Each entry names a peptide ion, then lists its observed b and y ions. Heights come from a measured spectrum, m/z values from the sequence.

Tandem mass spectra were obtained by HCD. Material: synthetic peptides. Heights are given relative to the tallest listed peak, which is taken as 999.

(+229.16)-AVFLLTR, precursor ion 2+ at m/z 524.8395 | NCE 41
[175.12:999] y1
[276.17:110] y2
[301.21:410] b1
[389.25:50] y3
[400.28:430] b2
[502.33:40] y4
[547.34:619] b3
[649.40:70] y5
[660.43:420] b4
[748.47:70] y6
[773.51:90] b5

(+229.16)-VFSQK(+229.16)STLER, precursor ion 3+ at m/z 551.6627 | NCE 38
[175.12:999] y1
[304.16:40] y2
[329.24:280] b1
[476.31:120] b2
[481.80:40] y6²⁺
[518.29:40] y4
[524.83:280] b5²⁺
[545.82:80] y7²⁺
[563.34:80] b3
[568.35:200] b6²⁺
[589.34:120] y8²⁺
[605.33:80] y5
[618.87:519] b7²⁺
[662.87:519] y9²⁺
[675.41:320] b8²⁺
[691.40:40] b4
[739.93:599] b9²⁺
[1324.74:40] y9

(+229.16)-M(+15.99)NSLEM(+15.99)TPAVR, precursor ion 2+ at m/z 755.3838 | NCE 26
[175.12:999] y1
[377.21:470] b1
[442.28:609] y4
[491.25:210] b2
[543.32:130] y5
[578.28:160] b3
[690.36:450] y6
[819.40:160] y7
[820.41:599] b5
[932.49:90] y8
[967.44:110] b6
[1019.52:160] y9
[1068.49:460] b7
[1133.56:400] y10
[1236.58:100] b9
[1335.65:280] b10

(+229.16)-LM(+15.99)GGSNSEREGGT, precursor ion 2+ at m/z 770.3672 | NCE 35
[120.07:62] y1
[177.09:74] y2
[234.11:25] y3
[343.25:999] b1
[363.15:49] y4
[490.29:148] b2
[519.25:506] y5
[547.31:37] b3
[589.30:173] b9²⁺
[604.33:86] b4
[648.29:136] y6
[653.82:74] b10²⁺
[682.33:25] b11²⁺
[691.36:74] b5
[710.84:99] b12²⁺
[735.33:99] y7
[805.41:160] b6
[849.37:148] y8
[892.44:111] b7
[936.40:111] y9
[993.42:197] y10
[1021.48:173] b8
[1050.44:579] y11
[1197.48:197] y12

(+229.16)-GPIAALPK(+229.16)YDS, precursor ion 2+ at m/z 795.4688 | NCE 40
[287.19:480] b1
[384.24:110] b2
[497.33:370] b3
[568.37:739] b4
[603.90:120] b8²⁺
[639.40:999] b5
[685.43:30] b9²⁺
[741.40:60] y4
[742.95:160] b10²⁺
[752.49:480] b6
[838.45:869] y5
[951.53:110] y6
[1022.57:80] y7
[1093.61:70] y8
[1303.75:20] y10

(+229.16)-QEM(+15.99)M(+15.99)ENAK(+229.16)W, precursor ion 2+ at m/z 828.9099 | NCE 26
[358.23:290] b1
[487.27:360] b2
[562.36:220] y2
[633.39:120] y3
[726.86:999] b8²⁺
[747.44:250] y4
[876.48:140] y5
[910.38:120] b5
[1023.51:80] y6
[1095.46:100] b7
[1170.55:130] y7
[1299.59:220] y8

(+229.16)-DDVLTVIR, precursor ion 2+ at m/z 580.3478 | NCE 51
[175.12:450] y1
[288.20:60] y2
[345.20:150] b1
[387.27:30] y3
[460.22:999] b2
[488.32:20] y4
[559.29:490] b3
[601.40:20] y5
[672.38:230] b4
[700.47:50] y6
[773.42:40] b5
[815.50:30] y7

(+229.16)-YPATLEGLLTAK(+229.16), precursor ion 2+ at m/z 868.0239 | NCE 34
[376.28:210] y1
[393.23:999] b1
[447.31:150] y2
[490.29:30] b2
[548.36:210] y3
[561.32:60] b3
[661.44:150] y4
[662.37:70] b4
[671.91:90] y11²⁺
[774.53:30] y5
[775.46:50] b5
[831.55:180] y6
[904.50:80] b6
[960.59:80] y7
[961.52:40] b7
[1073.68:40] y8
[1074.60:50] b8
[1174.72:30] y9
[1187.69:40] b9
[1245.76:20] y10
[1288.73:20] b10
[1342.81:250] y11

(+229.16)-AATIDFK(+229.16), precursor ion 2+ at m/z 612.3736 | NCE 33
[301.21:290] b1
[372.24:200] b2
[376.28:220] y1
[473.29:230] b3
[523.34:999] y2
[586.38:130] b4
[638.37:220] y3
[701.40:629] b5
[751.46:140] y4
[848.47:60] b6
[852.50:180] y5
[923.54:260] y6

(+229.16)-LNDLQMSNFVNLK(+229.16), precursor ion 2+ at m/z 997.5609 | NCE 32
[343.25:300] b1
[376.28:559] y1
[457.30:120] b2
[489.36:250] y2
[572.32:999] b3
[603.40:460] y3
[685.41:270] b4
[702.47:180] y4
[813.47:400] b5
[849.54:130] y5
[944.51:250] b6
[963.58:110] y6
[1031.54:120] b7
[1050.61:290] y7
[1145.58:150] b8
[1181.66:230] y8
[1292.65:230] b9
[1309.71:130] y9
[1391.72:170] b10
[1422.80:320] y10
[1505.76:130] b11
[1537.82:70] y11
[1618.85:130] b12
[1651.87:100] y12

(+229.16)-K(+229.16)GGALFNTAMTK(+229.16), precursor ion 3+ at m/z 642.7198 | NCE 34
[294.22:31] b1²⁺
[351.24:31] b3²⁺
[376.28:406] y1
[386.76:406] b4²⁺
[443.30:656] b5²⁺
[477.32:593] y2
[516.83:562] b6²⁺
[573.86:999] b7²⁺
[587.43:31] b1
[608.36:718] y3
[624.38:749] b8²⁺
[659.90:468] b9²⁺
[679.40:531] y4
[725.42:94] b10²⁺
[772.51:94] b4
[775.94:62] b11²⁺
[780.45:250] y5
[894.49:219] y6
[1032.66:31] b6
[1041.56:94] y7